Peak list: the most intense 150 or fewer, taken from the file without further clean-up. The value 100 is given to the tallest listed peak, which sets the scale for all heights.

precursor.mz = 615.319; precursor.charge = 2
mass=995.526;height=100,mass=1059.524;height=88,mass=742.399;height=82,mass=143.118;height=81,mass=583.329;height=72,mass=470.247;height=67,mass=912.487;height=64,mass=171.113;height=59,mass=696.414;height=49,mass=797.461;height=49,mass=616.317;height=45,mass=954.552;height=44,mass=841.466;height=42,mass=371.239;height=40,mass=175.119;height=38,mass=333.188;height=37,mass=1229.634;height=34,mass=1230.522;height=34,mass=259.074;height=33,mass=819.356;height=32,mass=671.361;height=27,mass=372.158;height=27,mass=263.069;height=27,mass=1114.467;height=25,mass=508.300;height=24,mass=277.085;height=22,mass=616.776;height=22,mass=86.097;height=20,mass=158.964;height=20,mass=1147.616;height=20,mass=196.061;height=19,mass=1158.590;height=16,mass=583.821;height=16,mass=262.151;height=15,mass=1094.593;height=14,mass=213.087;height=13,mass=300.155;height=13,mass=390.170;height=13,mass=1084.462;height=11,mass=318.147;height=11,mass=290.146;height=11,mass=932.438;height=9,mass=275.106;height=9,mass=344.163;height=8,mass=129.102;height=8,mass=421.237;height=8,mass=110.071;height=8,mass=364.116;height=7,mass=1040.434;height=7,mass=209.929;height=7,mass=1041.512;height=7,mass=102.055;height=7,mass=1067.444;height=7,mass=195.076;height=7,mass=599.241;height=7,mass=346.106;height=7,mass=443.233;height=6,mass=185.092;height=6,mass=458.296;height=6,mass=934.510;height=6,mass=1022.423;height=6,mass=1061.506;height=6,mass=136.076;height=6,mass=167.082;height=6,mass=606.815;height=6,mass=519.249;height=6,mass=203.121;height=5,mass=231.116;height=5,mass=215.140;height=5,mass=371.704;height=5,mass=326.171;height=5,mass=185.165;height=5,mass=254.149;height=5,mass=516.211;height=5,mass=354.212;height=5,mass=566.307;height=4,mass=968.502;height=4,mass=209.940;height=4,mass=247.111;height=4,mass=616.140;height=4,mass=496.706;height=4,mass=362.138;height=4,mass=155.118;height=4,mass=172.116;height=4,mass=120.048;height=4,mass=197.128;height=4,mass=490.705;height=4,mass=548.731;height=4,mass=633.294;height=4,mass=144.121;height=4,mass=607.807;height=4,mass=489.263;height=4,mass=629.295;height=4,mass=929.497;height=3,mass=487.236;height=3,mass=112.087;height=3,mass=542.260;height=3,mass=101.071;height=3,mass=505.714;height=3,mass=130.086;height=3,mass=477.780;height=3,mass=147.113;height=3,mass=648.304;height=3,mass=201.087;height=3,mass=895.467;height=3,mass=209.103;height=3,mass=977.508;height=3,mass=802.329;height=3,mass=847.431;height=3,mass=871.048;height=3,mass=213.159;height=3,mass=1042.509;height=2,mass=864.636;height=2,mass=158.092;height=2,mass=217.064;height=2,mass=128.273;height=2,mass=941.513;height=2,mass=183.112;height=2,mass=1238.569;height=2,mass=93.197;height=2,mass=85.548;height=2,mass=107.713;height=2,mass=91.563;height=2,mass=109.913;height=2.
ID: AVM[Oxidation]DTLLHASR
Match confidence: secure, 99%
Mods: oxidation on M3
Molecular formula: C51H88N16O17S
Theoretical neutral mass: 1228.6234 Da
Matched intensity: 50%
From protein: Tritrans,polycis-undecaprenyl-diphosphate synthase (geranylgeranyl-diphosphate specific) (uppS, A0A060HKY1)
Protein positions: 23-33
Taxon: Nitrososphaera viennensis
Residues the ladder does not order: none
Peak assignments:
175.119 → y1
262.151 → y2
333.188 → y3
470.247 → y4
583.329 → y5
696.414 → y6
797.461 → y7
912.487 → y8
1059.524 → y9
1158.590 → y10
171.113 → b2
318.147 → b3
158.092 → y1-NH3
566.307 → y5-NH3
895.467 → y8-NH3
995.526 → y9-CH4SO
1041.512 → y9-H2O
1094.593 → y10-CH4SO
254.149 → b3-CH4SO
516.211 → b5-H2O
629.295 → b6-H2O
143.118 → a2
1229.634 → precursor
197.128 → int. TL-H2O
209.103 → int. HA
215.140 → int. TL
247.111 → int. VM[Oxidation]
263.069 → int. M[Oxidation]D
346.106 → int. M[Oxidation]DT-H2O
362.138 → int. VM[Oxidation]D
364.116 → int. M[Oxidation]DT
86.097 → Imm-L/I
110.071 → Imm-H
112.087 → Imm-R-NH3
144.121 → a2+i
172.116 → b2+i
1042.509 → y9-H2O+i

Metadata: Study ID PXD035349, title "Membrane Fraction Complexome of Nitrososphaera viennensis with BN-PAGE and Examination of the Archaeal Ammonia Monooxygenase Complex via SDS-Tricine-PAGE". The biological material was derived from Nitrososphaera viennensis EN76. Recorded for this sample: strain: EN76; material: membrane fraction; medium: freshwater medium with ammonium chloride and pyruvate; setting: continuous bioreactor culture; extract: n-dodecyl-beta-D-maltoside solubilised membrane proteins, gel bands. The sample was digested using trypsin. MS/MS acquired on Q Exactive HF. Fragment m/z values are singly charged equivalents where a charge could be assigned, and as recorded otherwise.